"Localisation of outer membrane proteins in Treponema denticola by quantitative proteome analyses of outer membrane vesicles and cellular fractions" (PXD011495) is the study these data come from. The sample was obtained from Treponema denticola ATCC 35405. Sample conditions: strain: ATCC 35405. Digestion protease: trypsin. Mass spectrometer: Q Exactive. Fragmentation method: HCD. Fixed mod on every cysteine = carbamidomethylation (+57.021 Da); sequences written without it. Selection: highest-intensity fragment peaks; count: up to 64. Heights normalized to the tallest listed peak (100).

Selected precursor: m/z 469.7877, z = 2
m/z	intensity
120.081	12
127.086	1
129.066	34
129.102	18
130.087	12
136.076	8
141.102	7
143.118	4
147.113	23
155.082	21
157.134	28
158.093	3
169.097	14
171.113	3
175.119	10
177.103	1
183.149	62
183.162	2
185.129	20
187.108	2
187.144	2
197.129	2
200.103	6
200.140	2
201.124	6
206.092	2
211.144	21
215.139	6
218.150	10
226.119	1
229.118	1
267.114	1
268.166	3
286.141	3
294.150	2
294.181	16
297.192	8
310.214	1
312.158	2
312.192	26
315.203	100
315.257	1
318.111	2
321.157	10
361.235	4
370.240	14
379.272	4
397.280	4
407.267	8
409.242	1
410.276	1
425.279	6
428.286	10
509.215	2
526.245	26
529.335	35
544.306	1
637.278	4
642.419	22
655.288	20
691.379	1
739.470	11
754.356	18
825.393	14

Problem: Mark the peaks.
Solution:
y1 +K 147.113
y2 +A 218.150
y3 +P 315.203
y4 +L 428.286
y5 +T 529.335
y6 +I 642.419
y7 +P 739.470
y7++ 370.240
b2 +AG 129.066
b3 +A 200.103
y1-H2O 129.102
y1-NH3 130.087
y2-H2O 200.140
y2-NH3 201.124
y3-H2O 297.192
y4-H2O 410.276
y7-H2O++ 361.235
internal-GAP 226.119
internal-PIT-H2O 294.181
internal-PIT 312.192
internal-PITL 425.279

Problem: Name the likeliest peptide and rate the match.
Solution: AGAPITLPAK
Confidence: 99%
Could also be: none
Probable second peptide in the scan: LAVEGMYR, charge 2, m/z 469.74; its peaks: y1 175.119, b2 185.129, y4 526.245, y5 655.288, y6 754.356, y7 825.393